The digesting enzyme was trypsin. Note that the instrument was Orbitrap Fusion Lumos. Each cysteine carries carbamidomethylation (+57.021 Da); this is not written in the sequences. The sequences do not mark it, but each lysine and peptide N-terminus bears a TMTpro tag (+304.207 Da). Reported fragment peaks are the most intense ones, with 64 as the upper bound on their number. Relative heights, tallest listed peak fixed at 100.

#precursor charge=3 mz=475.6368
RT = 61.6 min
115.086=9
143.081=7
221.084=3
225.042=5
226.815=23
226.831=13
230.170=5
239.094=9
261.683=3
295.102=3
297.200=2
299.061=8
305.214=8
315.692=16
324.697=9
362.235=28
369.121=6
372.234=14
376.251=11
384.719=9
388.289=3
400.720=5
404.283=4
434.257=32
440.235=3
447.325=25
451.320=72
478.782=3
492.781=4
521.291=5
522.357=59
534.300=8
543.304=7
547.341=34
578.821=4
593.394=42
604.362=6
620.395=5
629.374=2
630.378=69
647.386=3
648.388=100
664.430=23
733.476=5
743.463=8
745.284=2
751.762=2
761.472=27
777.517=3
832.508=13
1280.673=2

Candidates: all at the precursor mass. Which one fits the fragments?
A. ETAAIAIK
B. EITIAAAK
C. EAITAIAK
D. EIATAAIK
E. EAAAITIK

Candidate B. b and y ions with a match: 2 for A, 12 for B, 4 for C, 3 for D and 2 for E.

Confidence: 99%
Explained peaks: 115.086: internal-AA-28; 143.081: internal-AA; 261.683: y2(2+); 297.200: y3(2+); 305.214: cleaved tag; 434.257: b1; 451.320: y1; 522.357: y2; 547.341: b2; 593.394: y3; 620.395: a3; 630.378: b3-18; 648.388: b3; 664.430: y4; 733.476: a4; 743.463: b4-18; 761.472: b4; 777.517: y5; 832.508: b5